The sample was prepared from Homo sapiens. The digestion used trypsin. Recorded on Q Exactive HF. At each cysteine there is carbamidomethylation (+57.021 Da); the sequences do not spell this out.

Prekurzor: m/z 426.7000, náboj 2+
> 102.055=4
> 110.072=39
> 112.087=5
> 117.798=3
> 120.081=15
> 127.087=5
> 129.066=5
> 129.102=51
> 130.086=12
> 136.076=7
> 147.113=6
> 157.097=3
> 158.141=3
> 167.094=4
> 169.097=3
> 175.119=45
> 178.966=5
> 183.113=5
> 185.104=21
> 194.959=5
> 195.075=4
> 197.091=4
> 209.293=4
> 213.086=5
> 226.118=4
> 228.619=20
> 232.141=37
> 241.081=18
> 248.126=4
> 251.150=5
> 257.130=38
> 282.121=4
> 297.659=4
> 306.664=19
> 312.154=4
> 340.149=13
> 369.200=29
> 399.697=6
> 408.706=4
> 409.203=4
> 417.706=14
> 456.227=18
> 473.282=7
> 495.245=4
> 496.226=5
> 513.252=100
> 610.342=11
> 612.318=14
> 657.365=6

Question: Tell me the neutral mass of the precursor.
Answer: Neutral mass: 851.385 Da; formula: (m/z − 1.00728) × 2.

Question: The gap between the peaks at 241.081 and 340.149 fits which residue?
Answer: The gap is 99.068, which matches valine (V), residue mass 99.068.

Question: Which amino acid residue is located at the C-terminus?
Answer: The residue is arginine (R).

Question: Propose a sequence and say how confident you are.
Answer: (-17.03)-QEVGSHGR - very strong

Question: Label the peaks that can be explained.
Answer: 513.252 y5 | 129.102 int(VG-CO) | 175.119 y1 | 110.072 imm. H | 257.130 y5++ | 232.141 y2 | 369.200 y3 | 228.619 y4++ | 306.664 y6++ | 456.227 y4 | 241.081 b2 | 612.318 y6 | 340.149 b3 | 496.226 y5-NH3 | 213.086 a2 | 112.087 imm. R-NH3 | 248.126 y5-H2O++ | 297.659 y6-H2O++ | 495.245 y5-H2O | 312.154 a3 | 282.121 int(GSH) | 102.055 imm. E | 157.097 int(VG)

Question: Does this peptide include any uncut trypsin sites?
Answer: No missed sites.

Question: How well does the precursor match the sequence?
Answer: Theoretical m/z 426.7016; mass error -3.7 ppm.

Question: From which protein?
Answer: Serine--tRNA ligase, cytoplasmic (SARS1, P49591), residues 303 to 310.

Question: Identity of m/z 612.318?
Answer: m/z 612.318 represents y6, namely the last 6 residues (VGSHGR), charge 1+.